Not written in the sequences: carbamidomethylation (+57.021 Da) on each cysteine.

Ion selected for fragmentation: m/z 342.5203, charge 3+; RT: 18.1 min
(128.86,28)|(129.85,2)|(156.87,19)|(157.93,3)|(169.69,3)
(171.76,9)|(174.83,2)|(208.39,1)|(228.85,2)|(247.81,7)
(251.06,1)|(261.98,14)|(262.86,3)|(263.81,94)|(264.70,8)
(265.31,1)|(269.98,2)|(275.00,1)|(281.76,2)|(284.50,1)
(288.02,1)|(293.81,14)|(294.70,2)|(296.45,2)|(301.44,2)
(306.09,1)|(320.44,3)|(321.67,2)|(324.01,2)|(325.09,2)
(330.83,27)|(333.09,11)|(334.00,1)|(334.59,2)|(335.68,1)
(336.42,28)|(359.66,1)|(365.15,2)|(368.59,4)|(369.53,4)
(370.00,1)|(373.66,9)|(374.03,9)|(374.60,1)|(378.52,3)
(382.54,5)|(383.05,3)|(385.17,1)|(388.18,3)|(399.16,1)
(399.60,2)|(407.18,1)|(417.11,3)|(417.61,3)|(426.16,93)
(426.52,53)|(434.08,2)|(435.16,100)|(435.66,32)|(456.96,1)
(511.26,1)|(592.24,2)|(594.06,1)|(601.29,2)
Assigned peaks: 261.98 y2, 333.09 y3, 378.52 y7++, 435.16 y8++, 156.87 b2, 382.54 b8++, 426.16 b9++, 373.66 b8-H2O++, 128.86 a2, 336.42 precursor-H2O+++
Candidate: GVLHANTASR (secure, 99%)
Modified residues: none; Error: -2.3 ppm; Matched intensity: 48%; Bond coverage: 5 of 9; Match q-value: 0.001; Observed mass: 1024.539 Da; Order taken from the database: G1-V2, H4-T7

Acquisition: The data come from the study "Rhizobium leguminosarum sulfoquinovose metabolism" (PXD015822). Origin (species): Rhizobium cf. leguminosarum. Sample conditions: material: whole cell lysate; treatment: sulfoquinovose. Enzyme used for proteolysis: trypsin. MS instrument: LTQ Orbitrap Elite | fragmentation: CID. Low-resolution MS/MS; allow 0.5 m/z on fragment masses.